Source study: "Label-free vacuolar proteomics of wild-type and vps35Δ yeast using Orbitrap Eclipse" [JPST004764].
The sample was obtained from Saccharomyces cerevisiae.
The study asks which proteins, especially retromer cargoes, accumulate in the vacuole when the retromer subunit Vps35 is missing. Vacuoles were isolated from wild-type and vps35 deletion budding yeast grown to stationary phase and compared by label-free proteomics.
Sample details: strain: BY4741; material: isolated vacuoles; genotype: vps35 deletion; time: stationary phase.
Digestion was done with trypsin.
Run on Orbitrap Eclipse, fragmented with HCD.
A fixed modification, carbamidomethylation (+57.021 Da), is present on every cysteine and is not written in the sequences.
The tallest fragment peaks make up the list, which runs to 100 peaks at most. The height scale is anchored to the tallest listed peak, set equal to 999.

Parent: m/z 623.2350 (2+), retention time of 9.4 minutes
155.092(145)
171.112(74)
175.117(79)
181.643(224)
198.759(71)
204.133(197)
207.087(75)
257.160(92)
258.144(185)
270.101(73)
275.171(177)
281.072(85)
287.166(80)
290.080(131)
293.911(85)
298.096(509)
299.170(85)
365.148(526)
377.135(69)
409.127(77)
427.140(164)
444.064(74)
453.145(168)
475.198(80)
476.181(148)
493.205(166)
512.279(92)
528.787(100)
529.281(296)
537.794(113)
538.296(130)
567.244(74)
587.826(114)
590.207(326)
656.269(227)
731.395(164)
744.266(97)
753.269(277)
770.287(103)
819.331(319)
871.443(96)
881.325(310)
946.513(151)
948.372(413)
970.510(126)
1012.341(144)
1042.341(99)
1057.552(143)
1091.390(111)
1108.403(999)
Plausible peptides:
1. HCEYYQ[Deamidated]CGK [likely]
Precursor neutral mass: 1244.455 Da
Peaks accounted for: 204.133 y2, 270.101 a2, 290.080 int CE, 298.096 b2, 377.135 b5^2, 409.127 b3-H2O, 427.140 b3, 453.145 int CEY, 475.198 y4-H2O, 476.181 y4-NH3, 493.205 y4, 590.207 b4, 656.269 y5, 753.269 b5, 819.331 y6, 948.372 y7, 1042.341 b7, 1108.403 y8